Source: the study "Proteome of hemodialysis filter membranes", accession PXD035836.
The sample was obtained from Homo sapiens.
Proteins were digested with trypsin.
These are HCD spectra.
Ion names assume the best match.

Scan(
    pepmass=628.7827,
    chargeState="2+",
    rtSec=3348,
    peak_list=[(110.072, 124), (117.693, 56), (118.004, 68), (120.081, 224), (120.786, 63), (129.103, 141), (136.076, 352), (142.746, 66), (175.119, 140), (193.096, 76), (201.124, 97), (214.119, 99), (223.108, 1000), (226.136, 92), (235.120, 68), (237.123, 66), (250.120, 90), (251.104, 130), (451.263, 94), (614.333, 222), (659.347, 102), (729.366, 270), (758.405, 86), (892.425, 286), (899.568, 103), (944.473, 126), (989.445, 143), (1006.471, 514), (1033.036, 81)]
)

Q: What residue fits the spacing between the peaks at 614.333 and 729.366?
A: The interval measures 115.033 and matches aspartate (D), residue mass 115.027.

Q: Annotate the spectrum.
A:
223.108,a2
1006.471,y7
136.076,Imm-Y
892.425,y6
729.366,y5
614.333,y4
989.445,y7-17
175.119,y1
251.104,b2
451.263,y3

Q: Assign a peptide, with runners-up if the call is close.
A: SYNYDYYIR
Certainty: almost certain
Lower-ranked matches: none

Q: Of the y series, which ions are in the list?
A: y1, y3, y4, y5, y6 and y7.

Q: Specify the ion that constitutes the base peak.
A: At m/z 223.108 the ion is a2, which denotes the first 2 residues (SY), charge 1+, minus CO.